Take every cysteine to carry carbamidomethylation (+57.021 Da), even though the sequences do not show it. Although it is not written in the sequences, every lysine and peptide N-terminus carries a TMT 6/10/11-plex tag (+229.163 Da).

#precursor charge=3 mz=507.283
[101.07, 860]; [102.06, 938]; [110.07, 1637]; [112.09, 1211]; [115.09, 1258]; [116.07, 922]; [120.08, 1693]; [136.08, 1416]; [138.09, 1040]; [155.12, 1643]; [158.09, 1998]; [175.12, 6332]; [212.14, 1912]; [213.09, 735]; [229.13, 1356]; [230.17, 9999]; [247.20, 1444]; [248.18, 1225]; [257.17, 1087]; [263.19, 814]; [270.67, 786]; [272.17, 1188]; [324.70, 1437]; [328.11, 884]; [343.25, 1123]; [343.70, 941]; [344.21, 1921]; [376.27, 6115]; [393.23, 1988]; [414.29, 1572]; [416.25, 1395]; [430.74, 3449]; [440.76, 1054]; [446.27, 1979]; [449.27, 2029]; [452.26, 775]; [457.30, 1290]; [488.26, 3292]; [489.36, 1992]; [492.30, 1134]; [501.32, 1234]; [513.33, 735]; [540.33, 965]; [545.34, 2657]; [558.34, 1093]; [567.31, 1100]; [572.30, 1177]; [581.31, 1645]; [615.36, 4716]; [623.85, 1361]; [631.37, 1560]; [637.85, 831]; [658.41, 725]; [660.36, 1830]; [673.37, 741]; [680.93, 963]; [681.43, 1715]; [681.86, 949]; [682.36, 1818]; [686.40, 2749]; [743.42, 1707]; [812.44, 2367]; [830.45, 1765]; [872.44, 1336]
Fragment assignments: 175.12 y1 +R | 446.27 y4 +SLA | 545.34 y5 +V | 660.36 y6 +D | 872.44 y8 +PD | 393.23 b1 +Y | 492.30 b2 +V | 324.70 b3²⁺ +R | 430.74 b5²⁺ +PD | 488.26 b6²⁺ +D | 581.31 b8²⁺ +VS | 637.85 b9²⁺ +L | 673.37 b10²⁺ +A | 158.09 y1-NH3 | 229.13 y2-NH3 | 631.37 b3-NH3 | 572.30 b8-H2O²⁺ | 328.11 int PDD | 112.09 R-NH3 immonium | 136.08 Y immonium | 230.17 cleaved tag
Best candidate: YVRPDDVSLAR (very high, 99%)
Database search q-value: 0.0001
Organism: Mus musculus
Neutral mass: 1518.827 Da
Residues the ladder does not order: P4-D5

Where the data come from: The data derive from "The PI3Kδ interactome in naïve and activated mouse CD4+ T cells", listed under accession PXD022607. The sample was obtained from Mus musculus. Conditions of this sample: material: CD4+ T cell blasts; extract: streptavidin affinity purification; mixed: p110δ-AviTag vs control pull-down, unstimulated vs TCR-stimulated. Proteolysis: trypsin. Instrument = Q Exactive Plus; fragmentation = HCD.